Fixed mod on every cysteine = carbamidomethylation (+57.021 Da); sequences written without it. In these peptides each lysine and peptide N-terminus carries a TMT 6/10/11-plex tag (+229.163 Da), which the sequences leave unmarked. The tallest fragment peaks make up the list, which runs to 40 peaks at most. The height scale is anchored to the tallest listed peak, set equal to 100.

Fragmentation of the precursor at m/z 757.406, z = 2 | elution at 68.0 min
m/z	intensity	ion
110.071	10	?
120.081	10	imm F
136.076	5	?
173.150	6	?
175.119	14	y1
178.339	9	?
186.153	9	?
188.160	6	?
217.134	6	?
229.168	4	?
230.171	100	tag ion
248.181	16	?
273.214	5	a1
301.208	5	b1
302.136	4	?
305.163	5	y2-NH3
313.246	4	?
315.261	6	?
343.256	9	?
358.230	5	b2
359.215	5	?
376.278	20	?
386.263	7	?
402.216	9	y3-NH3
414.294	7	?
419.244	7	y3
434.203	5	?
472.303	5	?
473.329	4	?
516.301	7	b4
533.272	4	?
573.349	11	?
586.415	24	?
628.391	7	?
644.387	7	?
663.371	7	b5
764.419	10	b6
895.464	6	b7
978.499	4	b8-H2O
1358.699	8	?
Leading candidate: AGASFTMTVPFR
Confidence: 0.99
PTMs: only the fixed ones
Elemental formula: C66[13C]4H109N16[15N]O18S
Share of listed intensity explained: 48%
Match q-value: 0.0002
Protein: Titin (TTN, Q8WZ42)
Protein positions: 27127-27138
Taxon: Homo sapiens
Order not fixed by the main ion series: A3-S4, T8-V9, P10-F11

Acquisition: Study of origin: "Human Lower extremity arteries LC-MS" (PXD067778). Source species: Homo sapiens. Sample details: material: lower extremity artery. Protease for the digest: trypsin. The measurements used TripleTOF 5600 as the mass spectrometer and HCD for fragmentation.